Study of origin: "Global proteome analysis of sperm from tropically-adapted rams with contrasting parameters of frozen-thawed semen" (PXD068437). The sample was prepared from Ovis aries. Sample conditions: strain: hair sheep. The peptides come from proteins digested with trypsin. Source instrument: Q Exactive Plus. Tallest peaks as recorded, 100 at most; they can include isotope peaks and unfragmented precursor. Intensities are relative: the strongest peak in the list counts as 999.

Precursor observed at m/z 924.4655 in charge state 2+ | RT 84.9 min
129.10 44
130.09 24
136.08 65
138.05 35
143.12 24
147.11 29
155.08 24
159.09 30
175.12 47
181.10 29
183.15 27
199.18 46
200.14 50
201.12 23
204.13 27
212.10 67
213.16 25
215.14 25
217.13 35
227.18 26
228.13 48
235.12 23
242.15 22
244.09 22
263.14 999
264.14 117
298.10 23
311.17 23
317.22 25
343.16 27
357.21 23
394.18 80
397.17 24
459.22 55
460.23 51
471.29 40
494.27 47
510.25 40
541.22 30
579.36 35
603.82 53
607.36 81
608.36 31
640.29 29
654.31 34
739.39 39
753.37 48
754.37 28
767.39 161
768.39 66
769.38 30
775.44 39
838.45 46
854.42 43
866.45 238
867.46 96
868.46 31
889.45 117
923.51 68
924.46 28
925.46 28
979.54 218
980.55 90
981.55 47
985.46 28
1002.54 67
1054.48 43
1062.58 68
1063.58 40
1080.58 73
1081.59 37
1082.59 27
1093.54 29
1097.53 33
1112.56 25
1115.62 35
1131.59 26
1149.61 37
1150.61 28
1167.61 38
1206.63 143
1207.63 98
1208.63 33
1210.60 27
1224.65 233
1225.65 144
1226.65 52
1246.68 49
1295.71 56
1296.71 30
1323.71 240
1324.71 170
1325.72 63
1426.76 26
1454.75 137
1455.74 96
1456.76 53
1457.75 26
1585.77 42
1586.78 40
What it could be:
* IISGVHC[Carbamidomethyl]VLTSGVMMPF, almost certain, 99%
Explained intensity: 71%
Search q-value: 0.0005
Order not fixed by the main ion series: S3-H6, P16-F17
Annotated peaks: y2+ = 263.14, b13+ = 1323.71, b8+ = 866.45, b12+ = 1224.65, b9+ = 979.54, b13+ isotope = 1324.71, b7+ = 767.39, b12+ isotope = 1225.65, b12-H2O+ = 1206.63, b14+ = 1454.75, y2+ isotope = 264.14, b12-H2O+ isotope = 1207.63, b8+ isotope = 867.46, b14+ isotope = 1455.74, b9+ isotope = 980.55, b6+ = 607.36, y3+ = 394.18, b10+ = 1080.58, b10-H2O+ = 1062.58, b7+ isotope = 768.39, b13+ 2nd isotope = 1325.72, a13+ = 1295.71, b14+ 2nd isotope = 1456.76, b12-H2O++ = 603.82, b12+ 2nd isotope = 1226.65, a2+ = 199.18, b15+ = 1585.77, b15+ isotope = 1586.78, int. HC[Carbamidomethyl]VL = 510.25, b10-H2O+ isotope = 1063.58, a7+ = 739.39, b11+ = 1167.61, b11-H2O+ = 1149.61, b10+ isotope = 1081.59, a6+ = 579.36, b12-H2O+ 2nd isotope = 1208.63, b8+ 2nd isotope = 868.46, a13+ isotope = 1296.71, b11-H2O+ isotope = 1150.61, parent++ = 924.46, b10+ 2nd isotope = 1082.59, a14+ = 1426.76, b14+ 3rd isotope = 1457.75, b2+ = 227.18, int. VL = 213.16, int. LT = 215.14, int. VHC[Carbamidomethyl] = 397.17, int. HC[Carbamidomethyl] = 298.10, int. ISGV = 357.21, int. IS = 201.12